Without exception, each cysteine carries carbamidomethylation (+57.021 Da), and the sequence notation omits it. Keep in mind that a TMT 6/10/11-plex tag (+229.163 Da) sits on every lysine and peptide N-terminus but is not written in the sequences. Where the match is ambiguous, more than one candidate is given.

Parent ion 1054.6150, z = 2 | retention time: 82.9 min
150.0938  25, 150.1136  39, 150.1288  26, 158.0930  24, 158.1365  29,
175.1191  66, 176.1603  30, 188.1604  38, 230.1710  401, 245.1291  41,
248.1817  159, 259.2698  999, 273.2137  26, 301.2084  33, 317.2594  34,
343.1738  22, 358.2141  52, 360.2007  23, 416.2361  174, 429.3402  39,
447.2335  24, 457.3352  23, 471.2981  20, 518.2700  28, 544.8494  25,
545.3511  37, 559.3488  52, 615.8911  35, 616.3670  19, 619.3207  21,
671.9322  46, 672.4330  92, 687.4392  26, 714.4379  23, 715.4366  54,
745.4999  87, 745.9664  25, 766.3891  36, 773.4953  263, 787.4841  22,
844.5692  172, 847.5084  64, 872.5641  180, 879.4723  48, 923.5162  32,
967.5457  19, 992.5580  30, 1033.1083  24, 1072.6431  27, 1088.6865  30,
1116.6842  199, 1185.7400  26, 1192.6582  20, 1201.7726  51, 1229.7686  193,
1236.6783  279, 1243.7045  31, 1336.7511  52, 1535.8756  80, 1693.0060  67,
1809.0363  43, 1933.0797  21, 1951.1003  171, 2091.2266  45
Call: ADKVPFIIFTASGGAR
Posterior probability: 99%
Molecular formula: C92[13C]8H160N22[15N]2O25; Monoisotopic mass: 2107.2196 Da; Mass error: -1.9 ppm; Explained intensity: 51%; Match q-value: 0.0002; Organism: Bacillus subtilis; Measured neutral mass: 2107.215 Da
Annotation: 230.1710 -> whole tag; 1236.6783 -> y12; 773.4953 -> b3; 1116.6842 -> b6; 1229.7686 -> b7; 872.5641 -> b4; 416.2361 -> b2; 844.5692 -> a4; 745.4999 -> a3; 1693.0060 -> y14; 175.1191 -> y1; 358.2141 -> internal PFI; 1201.7726 -> a7; 879.4723 -> y9; 671.9322 -> b8(2+); 766.3891 -> y8; 301.2084 -> b1; 1088.6865 -> a6; 992.5580 -> y10; 518.2700 -> y6; 273.2137 -> a1; 447.2335 -> y5; 158.0930 -> y1-NH3; 360.2007 -> y4; 787.4841 -> b10-NH3(2+); 343.1738 -> y4-NH3; 619.3207 -> y7; 471.2981 -> internal PFII

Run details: The biological source of the sample is Bacillus subtilis PY79. Experimental condition: strain: PY79; material: mature spores; extract: high pH reversed-phase peptide fraction; fraction: 8. The sample was digested using trypsin. The measurements were made on Orbitrap Fusion.